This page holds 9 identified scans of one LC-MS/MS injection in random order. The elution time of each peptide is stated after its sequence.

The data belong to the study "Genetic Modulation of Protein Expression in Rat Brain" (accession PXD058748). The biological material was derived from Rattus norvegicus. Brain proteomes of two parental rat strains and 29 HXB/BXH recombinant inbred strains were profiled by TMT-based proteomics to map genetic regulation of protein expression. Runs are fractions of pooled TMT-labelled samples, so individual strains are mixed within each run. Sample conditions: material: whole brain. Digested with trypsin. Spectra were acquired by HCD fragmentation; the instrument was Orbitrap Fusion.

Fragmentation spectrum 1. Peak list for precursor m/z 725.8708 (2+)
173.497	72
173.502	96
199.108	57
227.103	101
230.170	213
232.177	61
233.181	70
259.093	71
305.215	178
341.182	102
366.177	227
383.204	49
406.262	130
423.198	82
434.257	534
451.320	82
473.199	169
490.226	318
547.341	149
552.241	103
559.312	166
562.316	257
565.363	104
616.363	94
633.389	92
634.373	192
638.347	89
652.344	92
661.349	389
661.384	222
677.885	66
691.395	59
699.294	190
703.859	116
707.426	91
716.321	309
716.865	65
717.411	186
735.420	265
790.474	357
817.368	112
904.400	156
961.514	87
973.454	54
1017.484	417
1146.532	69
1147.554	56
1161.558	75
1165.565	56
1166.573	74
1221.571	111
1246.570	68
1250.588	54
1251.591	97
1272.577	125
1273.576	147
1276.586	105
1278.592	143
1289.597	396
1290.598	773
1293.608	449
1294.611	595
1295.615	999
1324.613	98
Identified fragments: 490.226 = y4; 716.321 = y6 +PE; 817.368 = y7 +T; 904.400 = y8 +S; 1017.484 = y9 +L; 434.257 = b1 +[+304.2071]-E; 547.341 = b2 +L; 634.373 = b3 +S; 735.420 = b4 +T; 961.514 = b6 +PE; 559.312 = b7^2+ +R; 652.344 = b9^2+ +GE; 259.093 = y2-H2O; 473.199 = y4-NH3; 699.294 = y6-NH3; 616.363 = b3-H2O; 717.411 = b4-H2O; 406.262 = a1; 707.426 = a4; 716.865 = p-H2O^2+; 383.204 = int PER; 305.215 = cleaved tag
ID: [+304.2071]-ELSTPERGEE (almost certain, 99%)
RT: 21.4 min

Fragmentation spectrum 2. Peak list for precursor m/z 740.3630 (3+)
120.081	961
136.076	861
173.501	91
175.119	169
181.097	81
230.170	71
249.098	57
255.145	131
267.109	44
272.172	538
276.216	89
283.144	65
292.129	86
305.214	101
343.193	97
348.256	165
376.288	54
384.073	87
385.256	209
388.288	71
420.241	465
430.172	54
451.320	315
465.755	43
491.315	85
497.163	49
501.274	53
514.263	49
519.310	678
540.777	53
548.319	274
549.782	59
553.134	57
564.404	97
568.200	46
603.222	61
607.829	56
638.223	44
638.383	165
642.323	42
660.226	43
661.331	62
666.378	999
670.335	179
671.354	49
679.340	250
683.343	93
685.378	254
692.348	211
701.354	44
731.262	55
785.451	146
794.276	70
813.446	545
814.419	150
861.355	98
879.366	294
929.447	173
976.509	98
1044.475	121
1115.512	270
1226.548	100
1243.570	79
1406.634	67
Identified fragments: 175.119 = y1 +R; 272.172 = y2 +P; 385.256 = y3 +I; 548.319 = y4 +Y; 685.378 = y5 +H; 343.193 = y5^2+; 814.419 = y6 +E; 929.447 = y7 +D; 1044.475 = y8 +D; 1115.512 = y9 +A; 1243.570 = y10 +Q; 1406.634 = y11 +Y; 420.241 = b1 +[+304.2071]-D; 519.310 = b2 +V; 666.378 = b3 +F; 813.446 = b4 +F; 976.509 = b5 +Y; 255.145 = y2-NH3; 1226.548 = y10-NH3; 491.315 = a2; 638.383 = a3; 785.451 = a4; 249.098 = int EH-H2O; 267.109 = int EH; 292.129 = int YQ; 430.172 = int EHY; 497.163 = int DDEH; 120.081 = immonium F; 136.076 = immonium Y; 305.214 = cleaved tag
ID: [+304.2071]-DVFFYQADDEHYIPR (almost certain, 99%)
RT: 74.8 min

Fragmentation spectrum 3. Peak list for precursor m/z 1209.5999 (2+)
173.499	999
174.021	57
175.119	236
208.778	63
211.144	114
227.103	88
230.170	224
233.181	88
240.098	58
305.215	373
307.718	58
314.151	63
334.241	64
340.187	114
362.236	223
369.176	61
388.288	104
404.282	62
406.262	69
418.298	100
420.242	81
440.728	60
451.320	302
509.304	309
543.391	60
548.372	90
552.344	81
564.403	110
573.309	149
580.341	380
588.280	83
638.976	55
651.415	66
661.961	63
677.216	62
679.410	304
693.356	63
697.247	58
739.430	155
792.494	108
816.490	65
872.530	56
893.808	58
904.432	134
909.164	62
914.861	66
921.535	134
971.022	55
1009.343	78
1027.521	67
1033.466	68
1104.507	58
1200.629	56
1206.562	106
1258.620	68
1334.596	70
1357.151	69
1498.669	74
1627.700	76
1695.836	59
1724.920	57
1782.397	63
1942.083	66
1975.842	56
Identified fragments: 175.119 = y1 +R; 573.309 = y5; 904.432 = y8 +MAE; 1033.466 = y9 +E; 1104.507 = y10 +A; 1334.596 = y12 +ET; 362.236 = b1 +[+304.2071]-G; 509.304 = b2 +F; 580.341 = b3 +A; 679.410 = b4 +V; 792.494 = b5 +L; 921.535 = b6 +E; 334.241 = a1; 552.344 = a3; 651.415 = a4; 305.215 = cleaved tag
ID: [+304.2071]-GFAVLEYETAEMAEAAQQR (almost certain, 99%)
RT: 95.9 min

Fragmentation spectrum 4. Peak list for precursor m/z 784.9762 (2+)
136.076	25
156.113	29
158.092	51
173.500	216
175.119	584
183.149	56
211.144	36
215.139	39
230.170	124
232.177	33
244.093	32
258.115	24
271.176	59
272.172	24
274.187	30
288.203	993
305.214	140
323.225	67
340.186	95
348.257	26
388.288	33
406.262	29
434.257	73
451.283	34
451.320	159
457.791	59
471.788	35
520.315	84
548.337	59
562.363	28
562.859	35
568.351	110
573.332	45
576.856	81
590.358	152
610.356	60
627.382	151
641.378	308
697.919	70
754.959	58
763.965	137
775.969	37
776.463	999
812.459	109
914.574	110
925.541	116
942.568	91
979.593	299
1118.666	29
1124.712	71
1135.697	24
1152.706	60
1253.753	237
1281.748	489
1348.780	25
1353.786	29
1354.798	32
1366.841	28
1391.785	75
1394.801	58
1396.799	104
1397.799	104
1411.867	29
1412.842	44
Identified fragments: 175.119 = y1 +R; 288.203 = y2 +I; 627.382 = y5 +PIE; 979.593 = y9; 1135.697 = y10 +R; 568.351 = y10^2+; 434.257 = b1 +[+304.2071]-E; 590.358 = b2 +R; 942.568 = b6; 471.788 = b6^2+; 520.315 = b7^2+ +P; 1152.706 = b8 +I; 576.856 = b8^2+; 1281.748 = b9 +E; 641.378 = b9^2+; 697.919 = b10^2+ +I; 158.092 = y1-NH3; 271.176 = y2-NH3; 610.356 = y5-NH3; 1118.666 = y10-NH3; 573.332 = b2-NH3; 812.459 = b5-NH3; 925.541 = b6-NH3; 562.363 = a2; 914.574 = a6; 1124.712 = a8; 1253.753 = a9; 775.969 = p-H2O^2+; 776.463 = p-NH3^2+; 183.149 = int IP-CO; 211.144 = int IP; 340.186 = int PIE; 305.214 = cleaved tag
ID: [+304.2071]-ERPAAIPIEIR (almost certain, 99%)
RT: 50.5 min

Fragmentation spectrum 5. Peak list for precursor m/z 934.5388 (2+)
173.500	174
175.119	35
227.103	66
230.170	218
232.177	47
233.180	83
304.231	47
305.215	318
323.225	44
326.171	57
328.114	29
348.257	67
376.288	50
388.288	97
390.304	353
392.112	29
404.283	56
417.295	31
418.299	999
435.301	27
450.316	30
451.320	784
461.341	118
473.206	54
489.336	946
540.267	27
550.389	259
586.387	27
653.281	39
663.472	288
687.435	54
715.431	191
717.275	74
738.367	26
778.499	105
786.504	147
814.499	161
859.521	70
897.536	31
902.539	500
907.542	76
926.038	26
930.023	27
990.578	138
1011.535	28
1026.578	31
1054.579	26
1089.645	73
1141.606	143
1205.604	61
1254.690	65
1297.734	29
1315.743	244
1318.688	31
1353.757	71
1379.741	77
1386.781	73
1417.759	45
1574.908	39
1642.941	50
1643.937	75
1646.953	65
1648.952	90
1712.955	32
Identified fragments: 451.320 = y1 +K[+304.2071]; 550.389 = y2 +V; 663.472 = y3 +L; 778.499 = y4 +D; 907.542 = y5 +E; 1054.579 = y6 +M[+15.9949]; 1379.741 = y9 +PEV; 418.299 = b1 +[+304.2071]-L; 489.336 = b2 +A; 586.387 = b3 +P; 715.431 = b4 +E; 814.499 = b5 +V; 1205.604 = b8 +M[+15.9949]ED; 1318.688 = b9 +L; 1417.759 = b10 +V; 990.578 = y6-CH4SO; 1089.645 = y7-CH4SO; 1315.743 = y9-CH4SO; 1386.781 = y10-CH4SO; 897.536 = b6-CH4SO; 1026.578 = b7-CH4SO; 1141.606 = b8-CH4SO; 1254.690 = b9-CH4SO; 1353.757 = b10-CH4SO; 390.304 = a1; 461.341 = a2; 687.435 = a4; 786.504 = a5; 902.539 = p-CH4SO^2+; 227.103 = int PE; 326.171 = int PEV; 392.112 = int M[+15.9949]ED; 473.206 = int PEVM[+15.9949]; 717.275 = int PEVM[+15.9949]ED; 305.215 = cleaved tag
ID: [+304.2071]-LAPEVM[+15.9949]EDLVK[+304.2071] (almost certain, 99%)
RT: 73.8 min

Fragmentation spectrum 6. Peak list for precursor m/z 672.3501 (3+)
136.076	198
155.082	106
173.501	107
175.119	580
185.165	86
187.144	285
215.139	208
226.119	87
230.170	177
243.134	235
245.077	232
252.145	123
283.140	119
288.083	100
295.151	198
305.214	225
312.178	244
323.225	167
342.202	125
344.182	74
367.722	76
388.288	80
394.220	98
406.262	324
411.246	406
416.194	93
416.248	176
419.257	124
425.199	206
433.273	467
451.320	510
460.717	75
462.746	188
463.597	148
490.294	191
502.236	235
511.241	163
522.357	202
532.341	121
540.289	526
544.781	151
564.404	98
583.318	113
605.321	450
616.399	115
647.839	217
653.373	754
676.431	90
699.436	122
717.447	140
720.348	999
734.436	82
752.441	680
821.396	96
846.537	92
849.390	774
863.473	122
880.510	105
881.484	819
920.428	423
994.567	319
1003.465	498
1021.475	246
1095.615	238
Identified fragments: 175.119 = y1 +R; 312.178 = y2 +H; 411.246 = y3 +V; 540.289 = y4 +E; 653.373 = y5 +I; 752.441 = y6 +V; 881.484 = y7 +E; 994.567 = y8 +L; 1095.615 = y9 +T; 433.273 = b1 +[+304.2071]-Q; 490.294 = b2 +G; 605.321 = b3 +D; 720.348 = b4 +D; 849.390 = b5 +E; 920.428 = b6 +A; 1021.475 = b7 +T; 295.151 = y2-NH3; 394.220 = y3-NH3; 734.436 = y6-H2O; 367.722 = y6-H2O^2+; 863.473 = y7-H2O; 1003.465 = b7-H2O; 821.396 = a5; 187.144 = int TL-CO; 215.139 = int TL; 243.134 = int LE; 245.077 = int DE; 288.083 = int GDD; 342.202 = int LEV; 344.182 = int TLE; 305.214 = cleaved tag
ID: [+304.2071]-QGDDEATLEVIEVHR (almost certain, 99%)
RT: 53.2 min

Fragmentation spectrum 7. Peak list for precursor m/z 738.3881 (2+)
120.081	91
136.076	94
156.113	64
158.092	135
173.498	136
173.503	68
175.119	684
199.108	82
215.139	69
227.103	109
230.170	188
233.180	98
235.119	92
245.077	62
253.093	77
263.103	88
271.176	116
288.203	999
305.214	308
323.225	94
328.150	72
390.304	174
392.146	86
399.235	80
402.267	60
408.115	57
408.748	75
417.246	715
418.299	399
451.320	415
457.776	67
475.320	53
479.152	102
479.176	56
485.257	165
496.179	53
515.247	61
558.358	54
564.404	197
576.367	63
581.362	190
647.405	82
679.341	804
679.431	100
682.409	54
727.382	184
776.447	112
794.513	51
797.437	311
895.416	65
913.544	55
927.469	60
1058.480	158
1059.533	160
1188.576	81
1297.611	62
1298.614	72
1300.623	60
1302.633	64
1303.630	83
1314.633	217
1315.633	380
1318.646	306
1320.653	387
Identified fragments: 175.119 = y1 +R; 288.203 = y2 +I; 417.246 = y3 +E; 679.341 = y5 +FD; 895.416 = y7 +TD; 1058.480 = y8 +Y; 418.299 = b1 +[+304.2071]-L; 581.362 = b2 +Y; 682.409 = b3 +T; 797.437 = b4 +D; 1059.533 = b6 +FD; 1188.576 = b7 +E; 158.092 = y1-NH3; 271.176 = y2-NH3; 399.235 = y3-H2O; 515.247 = y4-NH3; 390.304 = a1; 245.077 = int DE; 263.103 = int DF; 392.146 = int FDE; 479.176 = int TDFD; 120.081 = immonium F; 136.076 = immonium Y; 305.214 = cleaved tag
ID: [+304.2071]-LYTDFDEIR (almost certain, 99%)
RT: 72.1 min

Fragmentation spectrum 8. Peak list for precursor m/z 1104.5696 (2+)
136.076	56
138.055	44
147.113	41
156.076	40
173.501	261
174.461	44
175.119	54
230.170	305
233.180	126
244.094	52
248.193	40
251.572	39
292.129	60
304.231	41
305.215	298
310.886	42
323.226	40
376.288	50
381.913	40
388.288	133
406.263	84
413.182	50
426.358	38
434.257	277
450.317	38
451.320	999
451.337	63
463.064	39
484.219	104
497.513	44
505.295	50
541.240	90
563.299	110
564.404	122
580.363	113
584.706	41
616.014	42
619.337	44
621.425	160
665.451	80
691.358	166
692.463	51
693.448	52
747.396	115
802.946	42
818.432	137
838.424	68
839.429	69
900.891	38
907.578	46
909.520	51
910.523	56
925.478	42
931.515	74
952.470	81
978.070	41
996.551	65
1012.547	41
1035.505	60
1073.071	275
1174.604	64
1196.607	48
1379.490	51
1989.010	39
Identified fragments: 451.320 = y1 +K[+304.2071]; 580.363 = y2 +E; 693.448 = y3 +L; 909.520 = y5 +SE; 996.551 = y6 +S; 434.257 = b1 +[+304.2071]-E; 563.299 = b2 +E; 691.358 = b3 +Q; 838.424 = b4 +F; 952.470 = b5 +N; 1035.505 = b6-CH4SO; 406.263 = a1; 305.215 = cleaved tag; 839.429 = b4 iso1; 910.523 = y5 iso1
ID: [+304.2071]-EEQFNM[+15.9949]LSSELEK[+304.2071] (almost certain, 99%)
Apparently also in the isolation window: [+304.2071]-EGQQAIQDQLETLK[+304.2071] (2+), giving 564.404 = y2; 619.337 = b3; 665.451 = y3; 747.396 = b4; 818.432 = b5; 907.578 = y5; 931.515 = b6; 1174.604 = b8
RT: 75.4 min

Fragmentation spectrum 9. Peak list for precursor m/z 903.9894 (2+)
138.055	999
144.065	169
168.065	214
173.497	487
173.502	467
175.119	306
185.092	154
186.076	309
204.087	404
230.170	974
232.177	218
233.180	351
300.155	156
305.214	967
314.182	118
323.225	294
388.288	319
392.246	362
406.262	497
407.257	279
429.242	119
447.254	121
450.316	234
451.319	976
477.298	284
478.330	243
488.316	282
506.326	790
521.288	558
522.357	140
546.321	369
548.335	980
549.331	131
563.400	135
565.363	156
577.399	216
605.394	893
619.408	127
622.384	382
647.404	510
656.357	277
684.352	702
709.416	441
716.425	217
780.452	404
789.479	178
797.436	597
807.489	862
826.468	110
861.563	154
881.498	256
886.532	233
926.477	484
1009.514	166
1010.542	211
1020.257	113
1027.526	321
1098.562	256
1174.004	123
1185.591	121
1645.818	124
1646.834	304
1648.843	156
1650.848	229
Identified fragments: 451.319 = y1 +K[+304.2071]; 565.363 = y2 +N; 622.384 = y3 +G; 709.416 = y4 +S; 780.452 = y5 +A; 881.498 = y6 +T; 1010.542 = y7 +E; 392.246 = b1 +[+304.2071]-S; 521.288 = b2 +E; 684.352 = b3 +Y; 797.436 = b4 +I; 926.477 = b5 +E; 1027.526 = b6 +T; 1098.562 = b7 +A; 1185.591 = b8 +S; 548.335 = y2-NH3; 1009.514 = b6-H2O; 656.357 = a3; 305.214 = cleaved tag
ID: [+304.2071]-SEYIETASGNK[+304.2071] (almost certain, 99%)
RT: 37.1 min